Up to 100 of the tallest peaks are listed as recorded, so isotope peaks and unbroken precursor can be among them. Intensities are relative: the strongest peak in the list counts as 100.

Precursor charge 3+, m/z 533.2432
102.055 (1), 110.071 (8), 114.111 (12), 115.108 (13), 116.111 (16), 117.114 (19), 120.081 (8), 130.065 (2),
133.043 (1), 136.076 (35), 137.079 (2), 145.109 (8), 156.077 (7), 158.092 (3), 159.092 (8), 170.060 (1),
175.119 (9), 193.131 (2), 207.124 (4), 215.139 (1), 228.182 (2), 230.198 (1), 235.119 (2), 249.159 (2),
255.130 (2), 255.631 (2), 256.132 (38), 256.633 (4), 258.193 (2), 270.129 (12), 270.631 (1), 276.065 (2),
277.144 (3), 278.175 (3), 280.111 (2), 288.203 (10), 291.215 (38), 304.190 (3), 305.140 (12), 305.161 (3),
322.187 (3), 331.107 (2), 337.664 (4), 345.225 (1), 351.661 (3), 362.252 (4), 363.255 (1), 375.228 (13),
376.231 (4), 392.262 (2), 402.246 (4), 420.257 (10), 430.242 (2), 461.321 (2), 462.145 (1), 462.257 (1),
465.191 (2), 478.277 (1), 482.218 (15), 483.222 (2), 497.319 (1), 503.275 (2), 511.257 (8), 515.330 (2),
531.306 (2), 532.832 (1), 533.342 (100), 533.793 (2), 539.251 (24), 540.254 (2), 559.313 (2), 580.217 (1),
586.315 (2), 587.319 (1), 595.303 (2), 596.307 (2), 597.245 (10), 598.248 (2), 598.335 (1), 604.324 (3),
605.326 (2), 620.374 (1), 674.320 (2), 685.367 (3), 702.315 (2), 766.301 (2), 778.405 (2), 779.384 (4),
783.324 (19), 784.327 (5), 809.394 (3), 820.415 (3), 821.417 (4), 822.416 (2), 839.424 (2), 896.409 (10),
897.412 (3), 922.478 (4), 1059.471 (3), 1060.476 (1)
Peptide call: (itraq4)-C(cam)PHYLWDC(cam)FR 0.99
PTMs: an iTRAQ 4-plex tag on the N-terminus, carbamidomethylation on C1 and carbamidomethylation on C8 | Molecular formula: C70[13C]3H100N19[15N]O17S2 | Calculated mass: 1596.7088 Da | Precursor mass error: -0.6 ppm | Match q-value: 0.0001 | Neutral mass: 1596.708 Da | Order not fixed by the main ion series: P2-H3
Peak identities:
mz,ion
175.119,y1
322.187,y2
482.218,y3
597.245,y4
783.324,y5
896.409,y6
1059.471,y7
305.140,b1
539.251,b3
270.129,b3++
702.315,b4
351.661,b4++
158.092,y1-NH3
305.161,y2-NH3
465.191,y3-NH3
580.217,y4-NH3
766.301,y5-NH3
277.144,a1
511.257,a3
674.320,a4
207.124,int. PH-CO
235.119,int. PH
276.065,int. DC(cam)
462.145,int. WDC(cam)
110.071,immonium H
120.081,immonium F
133.043,immonium C(cam)
136.076,immonium Y
159.092,immonium W
145.109,tag ion
114.111,reporter ion
115.108,reporter ion
116.111,reporter ion
117.114,reporter ion
137.079,immonium Y 13C
270.631,b3++ 13C
483.222,y3 13C
540.254,b3 13C
598.248,y4 13C
784.327,y5 13C
897.412,y6 13C
1060.476,y7 13C

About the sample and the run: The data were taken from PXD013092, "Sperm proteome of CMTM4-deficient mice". The sample was prepared from Mus musculus. The sample: material: sperm; itraq mix: Cmtm4 knockout and wild type. The sample was digested using trypsin. What were the spectra measured on? Q Exactive.